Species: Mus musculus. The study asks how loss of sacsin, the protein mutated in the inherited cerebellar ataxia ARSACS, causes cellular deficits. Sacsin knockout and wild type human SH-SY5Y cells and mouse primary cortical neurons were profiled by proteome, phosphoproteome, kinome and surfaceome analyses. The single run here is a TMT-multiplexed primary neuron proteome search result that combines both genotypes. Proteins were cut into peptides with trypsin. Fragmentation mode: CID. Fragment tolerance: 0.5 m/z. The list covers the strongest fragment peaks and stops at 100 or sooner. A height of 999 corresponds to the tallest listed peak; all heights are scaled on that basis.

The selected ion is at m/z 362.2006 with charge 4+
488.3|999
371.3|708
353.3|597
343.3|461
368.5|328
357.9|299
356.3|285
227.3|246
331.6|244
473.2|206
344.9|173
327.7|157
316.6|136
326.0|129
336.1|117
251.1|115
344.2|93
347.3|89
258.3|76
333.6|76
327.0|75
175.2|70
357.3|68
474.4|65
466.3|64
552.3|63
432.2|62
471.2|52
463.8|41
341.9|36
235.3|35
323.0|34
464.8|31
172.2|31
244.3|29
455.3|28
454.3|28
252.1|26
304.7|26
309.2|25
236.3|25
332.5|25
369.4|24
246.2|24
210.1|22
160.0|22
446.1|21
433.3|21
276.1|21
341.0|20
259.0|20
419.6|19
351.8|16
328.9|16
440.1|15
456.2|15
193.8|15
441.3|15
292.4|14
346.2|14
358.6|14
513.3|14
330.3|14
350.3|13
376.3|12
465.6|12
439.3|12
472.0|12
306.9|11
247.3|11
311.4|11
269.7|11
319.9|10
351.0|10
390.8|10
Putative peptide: [+229.1629]-REPEPHQPAR
Probability: 0.99
Also possible: none
Mods: a TMT 6/10/11-plex tag on the N-terminus
Molecular formula: C59[13C]4H101N20[15N]O18
Share of listed intensity explained: 52%
Source protein: EH domain-binding protein 1 (Ehbp1, Q69ZW3)
Residues: 603-612
Precursor neutral mass: 1444.773 Da
Order not fixed by the main ion series: R1-E4, P5-H6
Assigned peaks: y(1) 175.2; y(2) 246.2; y(3) 343.3; y(4) 471.2; y(6)^2 353.3; b(4)^2 371.3; b(6)^2 488.3; b(7)^3 368.5; b(6)^3 or y(3)-NH3 326.0; precursor-H2O^4 357.9